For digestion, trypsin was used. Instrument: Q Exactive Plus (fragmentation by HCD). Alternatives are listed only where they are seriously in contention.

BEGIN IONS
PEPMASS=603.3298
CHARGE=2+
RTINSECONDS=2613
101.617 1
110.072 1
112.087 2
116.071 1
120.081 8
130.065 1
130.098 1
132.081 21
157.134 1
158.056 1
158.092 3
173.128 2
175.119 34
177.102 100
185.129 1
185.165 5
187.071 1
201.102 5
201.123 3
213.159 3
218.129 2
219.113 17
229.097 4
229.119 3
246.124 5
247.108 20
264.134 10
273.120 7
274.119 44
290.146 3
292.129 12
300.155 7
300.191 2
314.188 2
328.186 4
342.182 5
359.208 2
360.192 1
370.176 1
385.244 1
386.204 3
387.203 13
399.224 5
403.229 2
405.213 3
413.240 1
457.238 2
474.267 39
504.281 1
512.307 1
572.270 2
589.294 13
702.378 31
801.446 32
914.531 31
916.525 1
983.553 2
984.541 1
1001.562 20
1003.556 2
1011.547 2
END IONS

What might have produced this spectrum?
[Carbamidomethyl]-FSLVIDAIDR
Assignment confidence: 90%
Also possible: none

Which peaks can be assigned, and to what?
{"112.087": "imm. R-NH3", "120.081": "imm. F", "157.134": "int AI-CO", "158.092": "y(1)-NH3", "173.128": "int SL-CO", "175.119": "y(1)", "177.102": "a(1)", "185.129": "int AI", "185.165": "int LV-CO", "187.071": "int DA", "201.123": "int SL", "213.159": "int LV", "229.119": "int ID", "264.134": "a(2)", "273.120": "y(2)-NH3", "274.119": "b(2)-H2O", "290.146": "y(2)", "292.129": "b(2)", "300.155": "int IDA", "300.191": "int SLV", "328.186": "int VID", "386.204": "y(3)-NH3", "387.203": "b(3)-H2O", "399.224": "int VIDA", "403.229": "y(3)", "405.213": "b(3)", "413.240": "int IDAI", "457.238": "y(4)-NH3", "474.267": "y(4)", "504.281": "b(4)", "572.270": "y(5)-NH3", "589.294": "y(5)", "702.378": "y(6)", "801.446": "y(7)", "914.531": "y(8)", "983.553": "y(9)-H2O", "984.541": "y(9)-NH3", "1001.562": "y(9)"}

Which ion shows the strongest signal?
m/z: 177.102 | Ion: a(1) | Description: the first residue (F), charge 1+, minus CO